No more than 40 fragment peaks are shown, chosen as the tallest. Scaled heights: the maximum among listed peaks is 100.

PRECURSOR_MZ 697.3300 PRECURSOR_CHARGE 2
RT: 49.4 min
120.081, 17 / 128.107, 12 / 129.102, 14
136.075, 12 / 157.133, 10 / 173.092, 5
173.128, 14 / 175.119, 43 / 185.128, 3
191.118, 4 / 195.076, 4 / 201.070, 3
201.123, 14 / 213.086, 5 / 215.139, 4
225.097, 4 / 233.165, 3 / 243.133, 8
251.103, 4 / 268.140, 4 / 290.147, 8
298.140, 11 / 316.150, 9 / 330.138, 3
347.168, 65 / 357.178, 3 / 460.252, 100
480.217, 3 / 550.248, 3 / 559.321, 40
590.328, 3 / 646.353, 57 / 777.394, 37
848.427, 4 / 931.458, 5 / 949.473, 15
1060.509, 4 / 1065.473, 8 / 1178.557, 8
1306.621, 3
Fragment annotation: 175.119 (y1), 290.147 (y2), 347.168 (y3), 460.252 (y4), 559.321 (y5), 646.353 (y6), 777.394 (y7), 848.427 (y8), 949.473 (y9), 1306.621 (y12), 316.150 (b3), 330.138 (y3-NH3), 931.458 (y9-H2O), 1060.509 (y10-H2O), 298.140 (b3-H2O), 173.092 (int. TA), 215.139 (int. LE-CO), 243.133 (int. LE)
Interpretation: SN[+0.9840]LETAMSVIGDR
Probability correct: 0.90
PTMs: deamidation on N2
Order not shown by the fragments: N2-L3

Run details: Taxonomy: Homo sapiens. Ion dissociation was performed by HCD.